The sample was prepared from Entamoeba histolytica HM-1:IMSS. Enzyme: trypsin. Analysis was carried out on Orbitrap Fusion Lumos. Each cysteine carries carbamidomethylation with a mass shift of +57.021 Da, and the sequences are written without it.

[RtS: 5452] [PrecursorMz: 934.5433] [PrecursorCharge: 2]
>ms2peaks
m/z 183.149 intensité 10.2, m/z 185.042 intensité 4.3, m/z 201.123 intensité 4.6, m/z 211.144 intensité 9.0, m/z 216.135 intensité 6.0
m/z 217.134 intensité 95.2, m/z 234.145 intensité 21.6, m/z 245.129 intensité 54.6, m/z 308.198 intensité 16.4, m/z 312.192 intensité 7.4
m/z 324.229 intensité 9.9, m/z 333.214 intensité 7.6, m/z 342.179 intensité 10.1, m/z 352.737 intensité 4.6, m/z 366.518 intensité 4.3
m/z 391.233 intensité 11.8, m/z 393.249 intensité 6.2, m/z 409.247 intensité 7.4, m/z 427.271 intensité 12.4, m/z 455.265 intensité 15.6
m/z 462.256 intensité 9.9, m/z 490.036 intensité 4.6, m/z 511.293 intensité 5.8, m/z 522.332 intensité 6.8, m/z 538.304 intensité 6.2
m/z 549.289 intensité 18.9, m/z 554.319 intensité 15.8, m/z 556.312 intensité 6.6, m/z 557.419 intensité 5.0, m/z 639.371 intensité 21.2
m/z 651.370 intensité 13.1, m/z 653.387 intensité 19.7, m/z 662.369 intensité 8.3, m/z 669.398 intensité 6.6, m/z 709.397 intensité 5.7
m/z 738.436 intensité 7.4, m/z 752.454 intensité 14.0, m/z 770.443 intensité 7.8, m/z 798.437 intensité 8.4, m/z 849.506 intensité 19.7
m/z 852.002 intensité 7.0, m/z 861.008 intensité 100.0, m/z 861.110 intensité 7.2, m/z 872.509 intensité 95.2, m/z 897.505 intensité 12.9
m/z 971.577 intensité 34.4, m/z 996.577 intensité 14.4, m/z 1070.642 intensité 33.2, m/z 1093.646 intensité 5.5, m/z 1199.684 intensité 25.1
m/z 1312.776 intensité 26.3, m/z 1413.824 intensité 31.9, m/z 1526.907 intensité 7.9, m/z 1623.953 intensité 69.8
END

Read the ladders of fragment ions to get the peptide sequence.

Precursor neutral mass is 1867.072 Da (m/z 934.5433, charge state 2+).

y series, C-terminal end first, starting from the mass of water plus a proton (19.018):
y2 234.145: +215.127 = tentatively K + S, order unknown
y3 333.214: +99.069 = V
y4 462.256: +129.042 = E
y5 549.289: +87.033 = S
y6 662.369: +113.080 = L/I
y8 872.509: +210.140 = tentatively L/I + P, order unknown
y9 971.577: +99.068 = V
y10 1070.642: +99.065 = V
y11 1199.684: +129.042 = E
y12 1312.776: +113.092 = L/I
y13 1413.824: +101.048 = T
y14 1526.907: +113.083 = L/I
y15 1623.953: +97.046 = P
MH+ minus the last y ion: 244.13 = tentatively F + P, or L/I + M, order unknown

The b ions, taken from the N-terminus, build up from a proton (1.007):
b2 245.129: +244.122 = tentatively F + P, or L/I + M, order unknown
b3 342.179: +97.050 = P
b4 455.265: +113.086 = L/I
b5 556.312: +101.047 = T
b6 669.398: +113.086 = L/I
b7 798.437: +129.039 = E
b8 897.505: +99.068 = V
b9 996.577: +99.072 = V

Reading, N- to C-terminus: <244.122>PLTLEVV<210.140>LSEV<215.127> (unresolved stretches are given as masses). Each L may be isoleucine.

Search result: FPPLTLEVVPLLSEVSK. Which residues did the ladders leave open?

FP accounts for the 244.122 gap (calc. 244.121).
PL accounts for the 210.140 gap (calc. 210.137).
SK accounts for the 215.127 gap (calc. 215.127).
Whole peptide: calculated 1867.071 Da, measured 1867.072.

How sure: high, 99%
Peak identities: y16++ at 861.01, y8 at 872.51, a2 at 217.13, y15 at 1623.95, b2 at 245.13, y9 at 971.58, y10 at 1070.64, y13 at 1413.82, y12 at 1312.78, y11 at 1199.68, y2 at 234.15, PLLSEV internal at 639.37, PLTLEV internal at 653.39, y5 at 549.29, PPL internal at 308.20, PLTLE internal at 554.32, b4 at 455.27, b9 at 996.58, PPLTLE internal at 651.37, b8 at 897.51, a4 at 427.27, PL-CO internal at 183.15, b3 at 342.18, y4 at 462.26, PLL internal at 324.23, PL internal at 211.14, b7 at 798.44, y6 at 662.37, y14 at 1526.91, a7 at 770.44, y3 at 333.21, PLT internal at 312.19, PPLT internal at 409.25, y16-H2O++ at 852.00, PPLTL internal at 522.33, b5 at 556.31, b6 at 669.40, b5-H2O at 538.30, y2-H2O at 216.14, LS internal at 201.12